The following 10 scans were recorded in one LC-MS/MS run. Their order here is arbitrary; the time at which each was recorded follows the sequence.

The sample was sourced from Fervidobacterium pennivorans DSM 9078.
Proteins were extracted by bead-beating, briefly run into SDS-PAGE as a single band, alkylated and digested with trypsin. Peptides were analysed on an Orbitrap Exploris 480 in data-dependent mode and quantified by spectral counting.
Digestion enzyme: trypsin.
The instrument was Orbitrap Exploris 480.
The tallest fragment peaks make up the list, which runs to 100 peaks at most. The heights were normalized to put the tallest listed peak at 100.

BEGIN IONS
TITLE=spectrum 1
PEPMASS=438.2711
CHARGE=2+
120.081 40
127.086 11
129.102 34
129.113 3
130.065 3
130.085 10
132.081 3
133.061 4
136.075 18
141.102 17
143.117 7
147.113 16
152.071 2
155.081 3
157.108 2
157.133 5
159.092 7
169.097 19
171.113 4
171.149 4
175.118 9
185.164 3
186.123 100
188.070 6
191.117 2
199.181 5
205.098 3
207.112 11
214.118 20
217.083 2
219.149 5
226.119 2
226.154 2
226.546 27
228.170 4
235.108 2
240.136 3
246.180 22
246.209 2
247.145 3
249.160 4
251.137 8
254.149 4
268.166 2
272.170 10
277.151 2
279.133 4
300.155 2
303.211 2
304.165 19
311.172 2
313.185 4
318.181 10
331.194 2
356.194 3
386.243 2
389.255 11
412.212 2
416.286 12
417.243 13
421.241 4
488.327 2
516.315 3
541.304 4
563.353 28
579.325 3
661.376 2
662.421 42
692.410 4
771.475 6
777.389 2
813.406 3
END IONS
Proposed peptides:
1. NVVFGIVK, probability 95%
Peak annotations:
mz,ion
186.123,a2
662.421,y6
120.081,imm(F)
129.102,y1-18
563.353,y5
246.180,y2
214.118,b2
304.165,int. VFG
147.113,y1
416.286,y4
318.181,int. FGI
130.085,y1-17
143.117,int. GI-28
219.149,int. VF-28
313.185,b3
171.113,int. GI
228.170,y2-18
247.145,int. VF
205.098,int. FG
Eluted at 59.0 min

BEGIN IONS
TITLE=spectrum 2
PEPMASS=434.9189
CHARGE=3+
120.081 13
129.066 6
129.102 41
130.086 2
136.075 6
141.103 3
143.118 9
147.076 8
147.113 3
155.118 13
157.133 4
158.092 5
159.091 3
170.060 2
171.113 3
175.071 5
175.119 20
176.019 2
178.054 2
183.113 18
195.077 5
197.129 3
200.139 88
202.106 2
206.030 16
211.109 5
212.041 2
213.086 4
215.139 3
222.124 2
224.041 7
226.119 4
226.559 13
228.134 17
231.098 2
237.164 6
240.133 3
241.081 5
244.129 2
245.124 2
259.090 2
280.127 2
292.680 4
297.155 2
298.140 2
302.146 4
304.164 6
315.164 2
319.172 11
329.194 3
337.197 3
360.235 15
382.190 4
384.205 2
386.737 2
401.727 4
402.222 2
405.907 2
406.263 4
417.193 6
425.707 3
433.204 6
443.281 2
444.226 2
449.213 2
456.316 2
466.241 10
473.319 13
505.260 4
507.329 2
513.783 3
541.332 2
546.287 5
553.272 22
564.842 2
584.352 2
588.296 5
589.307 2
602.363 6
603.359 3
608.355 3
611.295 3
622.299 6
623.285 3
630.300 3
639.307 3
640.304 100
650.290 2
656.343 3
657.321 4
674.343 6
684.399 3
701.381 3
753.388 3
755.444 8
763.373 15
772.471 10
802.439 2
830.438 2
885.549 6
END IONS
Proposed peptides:
1. SSDKLGLELGKR, probability 99%
Peak annotations:
mz,ion
175.119,y1
360.235,y3
473.319,y4
772.471,y7
147.076,a2
755.444,y7-17
602.363,y5
885.549,y8
237.164,y4^2
588.296,b6
158.092,y1-17
175.071,b2
292.680,y5-18^2
608.355,y11^2
701.381,b7
386.737,y7^2
405.907,y11^3
584.352,y5-18
830.438,b8
564.842,y10^2
507.329,y9^2
443.281,y8^2
Probable second peptide in the scan: EEEIKQLEER/3 at m/z 434.89, with b2 259.090, y2 304.164, y3 433.204, y4 546.287, y5 674.343, y6 802.439
Eluted at 27.6 min

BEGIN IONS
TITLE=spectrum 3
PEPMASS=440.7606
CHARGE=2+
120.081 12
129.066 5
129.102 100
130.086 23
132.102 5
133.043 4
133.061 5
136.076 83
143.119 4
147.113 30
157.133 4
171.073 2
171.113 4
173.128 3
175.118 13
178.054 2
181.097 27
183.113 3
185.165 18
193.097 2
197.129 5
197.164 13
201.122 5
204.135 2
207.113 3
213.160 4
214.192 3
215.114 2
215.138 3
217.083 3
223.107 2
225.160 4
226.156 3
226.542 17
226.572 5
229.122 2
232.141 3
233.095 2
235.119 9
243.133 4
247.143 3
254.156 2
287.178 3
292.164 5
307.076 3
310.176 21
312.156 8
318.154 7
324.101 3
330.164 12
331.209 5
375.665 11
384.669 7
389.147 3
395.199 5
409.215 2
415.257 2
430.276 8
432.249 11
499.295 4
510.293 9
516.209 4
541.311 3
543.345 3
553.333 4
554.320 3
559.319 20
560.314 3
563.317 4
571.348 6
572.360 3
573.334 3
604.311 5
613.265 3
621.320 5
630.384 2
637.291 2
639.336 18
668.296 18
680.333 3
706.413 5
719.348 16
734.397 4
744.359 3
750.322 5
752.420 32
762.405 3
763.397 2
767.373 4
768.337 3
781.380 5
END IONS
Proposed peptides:
1. KLESLYK, probability 85%
2. KIESLYK, probability 15%
The sequence fits with Ile and with Leu.
Peak annotations for the first candidate:
mz,ion
129.102,y1-18
136.076,imm(Y)
752.420,y6
147.113,y1
130.086,y1-17
310.176,y2
639.336,y5
330.164,int. LES
432.249,p-17^2
510.293,y4
312.156,int. LES-18
571.348,b5
292.164,y2-18
621.320,y5-18
553.333,b5-18
225.160,b2-17
554.320,b5-17
214.192,a2
Probable second peptide in the scan: YC(cam)EVVGR/2 at m/z 441.71, with y1 175.118, y2 232.141, b2 324.101, y3 331.209, y4 430.276, y5 559.319, y6 719.348
Eluted at 22.2 min

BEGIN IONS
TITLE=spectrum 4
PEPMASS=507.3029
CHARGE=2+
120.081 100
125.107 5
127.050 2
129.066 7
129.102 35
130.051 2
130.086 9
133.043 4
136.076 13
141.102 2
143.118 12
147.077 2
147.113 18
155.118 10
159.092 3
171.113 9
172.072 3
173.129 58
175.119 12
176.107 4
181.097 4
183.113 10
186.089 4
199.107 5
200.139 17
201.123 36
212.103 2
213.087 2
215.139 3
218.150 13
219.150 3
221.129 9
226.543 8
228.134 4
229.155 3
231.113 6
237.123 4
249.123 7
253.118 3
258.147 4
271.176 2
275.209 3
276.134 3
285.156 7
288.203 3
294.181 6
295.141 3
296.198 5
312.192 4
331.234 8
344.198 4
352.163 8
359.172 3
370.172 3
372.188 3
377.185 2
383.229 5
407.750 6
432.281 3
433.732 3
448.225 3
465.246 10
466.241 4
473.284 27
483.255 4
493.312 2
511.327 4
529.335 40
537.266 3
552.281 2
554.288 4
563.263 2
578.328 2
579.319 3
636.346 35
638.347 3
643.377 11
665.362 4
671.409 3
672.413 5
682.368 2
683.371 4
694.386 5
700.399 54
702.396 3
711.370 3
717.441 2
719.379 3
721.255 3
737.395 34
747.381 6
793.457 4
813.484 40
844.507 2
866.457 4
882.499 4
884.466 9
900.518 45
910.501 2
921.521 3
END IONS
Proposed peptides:
1. LSLGNPTIAK, probability 99%
Peak annotations:
mz,ion
173.129,a2
700.399,y7
900.518,y9
529.335,y5
813.484,y8
201.123,b2
129.102,y1-18
147.113,y1
200.139,y2-18
218.150,y2
643.377,y6
183.113,b2-18
130.086,y1-17
331.234,y3
285.156,int. LGN
294.181,int. PTI-18
296.198,b3-18
383.229,int. PTIA
665.362,b7-18
312.192,int. PTI
683.371,b7
258.147,int. SLG
511.327,y5-18
882.499,y9-18
219.150,y2+i
432.281,y4
372.188,int. SLGN
370.172,int. GNPT
Probable second peptide in the scan: GAFTYGQLR/2 at m/z 506.76, with b2 129.066, y1 175.119, b3 276.134, y2 288.203, y4 473.284, y5 636.346, y6 737.395, y7 884.466
Eluted at 46.7 min

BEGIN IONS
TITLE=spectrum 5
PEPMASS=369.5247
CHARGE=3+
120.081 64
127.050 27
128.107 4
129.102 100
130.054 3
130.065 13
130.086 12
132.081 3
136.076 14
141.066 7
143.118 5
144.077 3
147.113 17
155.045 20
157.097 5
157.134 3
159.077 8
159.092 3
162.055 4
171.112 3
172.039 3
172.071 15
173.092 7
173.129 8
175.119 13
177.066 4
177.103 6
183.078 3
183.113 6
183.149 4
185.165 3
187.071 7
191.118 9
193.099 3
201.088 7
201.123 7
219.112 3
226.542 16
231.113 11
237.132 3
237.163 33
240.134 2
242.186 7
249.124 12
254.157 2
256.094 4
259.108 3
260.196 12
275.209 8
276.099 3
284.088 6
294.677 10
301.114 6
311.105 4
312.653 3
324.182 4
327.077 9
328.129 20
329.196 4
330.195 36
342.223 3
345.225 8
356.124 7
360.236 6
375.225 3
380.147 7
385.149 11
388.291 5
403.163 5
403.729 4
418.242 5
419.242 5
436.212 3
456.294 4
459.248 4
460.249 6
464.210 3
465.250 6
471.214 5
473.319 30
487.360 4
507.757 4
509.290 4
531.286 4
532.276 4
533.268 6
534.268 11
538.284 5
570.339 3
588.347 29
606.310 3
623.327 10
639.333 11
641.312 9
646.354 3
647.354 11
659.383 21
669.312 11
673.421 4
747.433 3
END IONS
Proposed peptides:
1. GNEFADIRGK, probability 99%
Peak annotations:
mz,ion
129.102,y1-18
120.081,imm(F)
330.195,y6^2
237.163,y4^2
473.319,y4
588.347,y5
659.383,y6
155.045,b2-17
147.113,y1
172.071,b2
130.086,y1-17
294.677,y5^2
284.088,b3-17
301.114,b3
360.236,y3
403.729,y7^2
459.248,y8-18^2
456.294,y4-17
144.077,a2
342.223,y3-18
570.339,y5-18
Eluted at 25.9 min

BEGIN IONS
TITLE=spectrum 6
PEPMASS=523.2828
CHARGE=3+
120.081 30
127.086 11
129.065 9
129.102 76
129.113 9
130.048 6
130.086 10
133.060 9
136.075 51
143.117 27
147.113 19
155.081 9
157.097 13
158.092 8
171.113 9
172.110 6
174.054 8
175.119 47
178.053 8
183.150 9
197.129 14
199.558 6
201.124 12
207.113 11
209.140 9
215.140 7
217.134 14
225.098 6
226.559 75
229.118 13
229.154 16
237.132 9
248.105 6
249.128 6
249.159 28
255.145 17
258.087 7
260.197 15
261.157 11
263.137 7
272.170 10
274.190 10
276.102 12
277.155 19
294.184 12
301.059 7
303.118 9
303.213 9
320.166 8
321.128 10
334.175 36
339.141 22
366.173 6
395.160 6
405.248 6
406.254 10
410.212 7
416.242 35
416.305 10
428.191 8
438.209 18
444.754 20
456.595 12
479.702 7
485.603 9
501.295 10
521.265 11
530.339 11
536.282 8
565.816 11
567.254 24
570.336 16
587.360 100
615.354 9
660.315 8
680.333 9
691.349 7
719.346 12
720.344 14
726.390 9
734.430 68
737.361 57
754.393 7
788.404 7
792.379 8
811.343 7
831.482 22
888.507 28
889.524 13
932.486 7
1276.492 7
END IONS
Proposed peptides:
1. NSHVELGPFGNLKR, probability 99%
Peak annotations:
mz,ion
587.360,y5
734.430,y6
737.361,b7
175.119,y1
416.242,y7^2
120.081,imm(F)
888.507,y8
143.117,int. LG-28
567.254,b5
831.482,y7
339.141,b3
444.754,y8^2
438.209,b4
570.336,y5-17
229.118,int. VE
201.124,int. VE-28
294.184,y5^2
719.346,b7-18
565.816,y10^2
127.086,int. GP-28
530.339,y4
501.295,y9^2
321.128,b3-18
416.305,y3
155.081,int. GP
615.354,y11^2
171.113,int. LG
680.333,b6
209.140,int. HV-28
303.213,y2
237.132,int. HV
129.113,imm(R)
158.092,y1-17
410.212,a4
225.098,int. SH
Eluted at 43.5 min

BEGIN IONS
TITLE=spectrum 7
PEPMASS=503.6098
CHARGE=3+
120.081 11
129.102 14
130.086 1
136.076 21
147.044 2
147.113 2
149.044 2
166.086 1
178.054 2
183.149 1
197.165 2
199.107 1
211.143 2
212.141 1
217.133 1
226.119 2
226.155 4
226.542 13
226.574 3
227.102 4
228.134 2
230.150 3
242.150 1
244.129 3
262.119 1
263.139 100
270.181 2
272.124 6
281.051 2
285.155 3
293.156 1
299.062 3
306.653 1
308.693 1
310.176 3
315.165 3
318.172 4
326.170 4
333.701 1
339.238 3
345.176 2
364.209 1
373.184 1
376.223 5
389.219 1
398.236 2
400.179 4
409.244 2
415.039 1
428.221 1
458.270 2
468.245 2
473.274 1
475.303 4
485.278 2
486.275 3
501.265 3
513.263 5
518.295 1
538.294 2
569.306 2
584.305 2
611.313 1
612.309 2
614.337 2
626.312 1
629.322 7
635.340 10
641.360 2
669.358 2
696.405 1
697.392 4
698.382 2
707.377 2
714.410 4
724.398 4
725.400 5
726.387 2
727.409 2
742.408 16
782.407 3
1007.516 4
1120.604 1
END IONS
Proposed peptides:
1. YPKLPQFPEVYK, probability 99%
Peak annotations:
mz,ion
136.076,imm(Y)
129.102,y1-18
120.081,imm(F)
635.340,y5
318.172,y5^2
326.170,int. PEV
1007.516,y8
310.176,y2
486.275,b8^2
339.238,int. PKL
782.407,y6
409.244,y3
727.409,b6
147.113,y1
485.278,b4-17
538.294,y4
389.219,b3
1120.604,y9
364.209,b6^2
373.184,int. PQF
130.086,y1-17
Eluted at 67.9 min

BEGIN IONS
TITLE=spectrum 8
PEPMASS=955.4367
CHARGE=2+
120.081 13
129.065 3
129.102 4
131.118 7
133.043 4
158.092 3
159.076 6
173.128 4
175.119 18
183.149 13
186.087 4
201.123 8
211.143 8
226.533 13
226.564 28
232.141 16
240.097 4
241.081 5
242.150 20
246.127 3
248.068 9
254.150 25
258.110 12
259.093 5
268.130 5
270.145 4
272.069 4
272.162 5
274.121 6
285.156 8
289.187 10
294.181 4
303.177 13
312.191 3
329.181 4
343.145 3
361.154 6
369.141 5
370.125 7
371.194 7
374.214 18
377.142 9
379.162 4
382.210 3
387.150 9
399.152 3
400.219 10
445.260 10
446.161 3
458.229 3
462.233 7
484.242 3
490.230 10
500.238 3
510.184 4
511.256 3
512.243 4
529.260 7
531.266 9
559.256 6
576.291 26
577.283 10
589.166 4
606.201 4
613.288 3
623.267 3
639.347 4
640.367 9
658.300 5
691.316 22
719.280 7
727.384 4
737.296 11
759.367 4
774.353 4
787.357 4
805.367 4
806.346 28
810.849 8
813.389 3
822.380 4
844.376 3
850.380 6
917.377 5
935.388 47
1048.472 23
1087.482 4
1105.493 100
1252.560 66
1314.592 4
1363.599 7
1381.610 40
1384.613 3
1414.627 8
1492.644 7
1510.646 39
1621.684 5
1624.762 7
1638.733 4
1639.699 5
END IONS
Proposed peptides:
1. ASLQEEFGLEDDMAAAGR, probability 99%
Peak annotations:
mz,ion
1105.493,y11
1252.560,y12
935.388,y9
1381.610,y13
1510.646,y14
806.346,y8
576.291,y6
254.150,b3-18
1048.472,y10
691.316,y7
242.150,int. LQ
374.214,y4
175.119,y1
232.141,y2
303.177,y3
120.081,imm(F)
258.110,int. QE
400.219,b4
387.150,int. QEE
201.123,int. SL
810.849,y15-18^2
371.194,int. LQE
1363.599,y13-18
1492.644,y14-18
529.260,b5
159.076,b2
274.121,int. MAA
241.081,int. EE-18
1621.684,y15-17
259.093,int. EE
917.377,y9-18
658.300,b6
272.162,b3
369.141,int. QEE-18
329.181,int. SLQ
805.367,b7
240.097,int. QE-18
173.128,int. SL-28
787.357,b7-18
500.238,int. LQEE
158.092,y1-17
129.065,int. AG
382.210,b4-18
844.376,b8-18
Eluted at 79.5 min

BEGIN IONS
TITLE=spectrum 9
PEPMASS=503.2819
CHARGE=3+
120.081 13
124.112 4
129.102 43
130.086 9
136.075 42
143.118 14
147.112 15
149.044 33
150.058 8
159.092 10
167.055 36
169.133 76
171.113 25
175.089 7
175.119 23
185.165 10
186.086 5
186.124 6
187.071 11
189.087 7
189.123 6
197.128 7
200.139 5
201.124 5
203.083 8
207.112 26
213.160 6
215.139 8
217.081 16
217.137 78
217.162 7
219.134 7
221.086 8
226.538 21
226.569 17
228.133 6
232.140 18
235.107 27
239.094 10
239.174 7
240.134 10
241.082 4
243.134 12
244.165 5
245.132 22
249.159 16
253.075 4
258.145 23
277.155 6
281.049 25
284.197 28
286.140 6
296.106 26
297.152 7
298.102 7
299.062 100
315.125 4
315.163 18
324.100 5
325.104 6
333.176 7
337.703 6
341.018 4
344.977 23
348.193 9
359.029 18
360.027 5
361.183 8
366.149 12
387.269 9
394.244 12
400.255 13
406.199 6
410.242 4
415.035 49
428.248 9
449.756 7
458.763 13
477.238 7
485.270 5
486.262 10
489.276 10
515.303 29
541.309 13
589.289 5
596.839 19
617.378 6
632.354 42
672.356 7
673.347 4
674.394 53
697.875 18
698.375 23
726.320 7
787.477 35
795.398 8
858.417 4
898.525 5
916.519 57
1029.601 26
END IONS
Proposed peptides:
1. IMAYIEIGKKEGR, probability 99%
Peak annotations:
mz,ion
217.137,a2
916.519,y8
674.394,y6
632.354,y11^2
136.075,imm(Y)
787.477,y7
515.303,y9^2
1029.601,y9
698.375,y12^2+i
175.119,y1
245.132,b2
596.839,y10^2
697.875,y12^2
315.163,int. KEG
232.140,y2
458.763,y8^2
366.149,int. MAY
394.244,y7^2
489.276,y4
348.193,int. AYI
428.248,int. EIGK
361.183,y3
449.756,y8-18^2
617.378,y5
406.199,int. YIE
337.703,y6^2
Eluted at 38.6 min

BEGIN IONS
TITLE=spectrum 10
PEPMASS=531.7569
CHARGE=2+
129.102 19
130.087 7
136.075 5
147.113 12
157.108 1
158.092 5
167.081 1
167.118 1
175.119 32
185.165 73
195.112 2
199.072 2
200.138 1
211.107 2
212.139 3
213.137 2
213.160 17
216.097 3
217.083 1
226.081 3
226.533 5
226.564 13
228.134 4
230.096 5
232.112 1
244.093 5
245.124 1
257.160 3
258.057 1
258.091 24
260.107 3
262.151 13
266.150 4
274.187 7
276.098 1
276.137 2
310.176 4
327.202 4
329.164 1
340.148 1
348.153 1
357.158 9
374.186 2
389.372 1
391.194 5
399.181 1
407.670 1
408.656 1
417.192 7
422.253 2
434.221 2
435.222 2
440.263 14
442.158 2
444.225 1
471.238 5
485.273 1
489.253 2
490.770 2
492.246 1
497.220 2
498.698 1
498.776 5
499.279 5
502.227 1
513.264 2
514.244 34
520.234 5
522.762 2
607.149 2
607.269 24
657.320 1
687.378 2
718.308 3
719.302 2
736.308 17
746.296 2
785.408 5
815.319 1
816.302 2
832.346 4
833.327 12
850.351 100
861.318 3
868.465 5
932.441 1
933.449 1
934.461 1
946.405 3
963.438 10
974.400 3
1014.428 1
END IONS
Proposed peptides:
1. VINESEESR, probability 99%
Peak annotations:
mz,ion
850.351,y7
185.165,a2
175.119,y1
607.269,y5
213.160,b2
736.308,y6
262.151,y2
833.327,y7-17
963.438,y8
244.093,int. NE
520.234,y4
391.194,y3
158.092,y1-17
228.134,int. IN
327.202,b3
310.176,b3-17
832.346,y7-18
216.097,int. NE-28
946.405,y8-17
718.308,y6-18
226.081,int. NE-18
199.072,int. ES-18
245.124,y2-17
157.108,y1-18
502.227,y4-18
200.138,int. IN-28
217.083,int. ES
Eluted at 14.3 min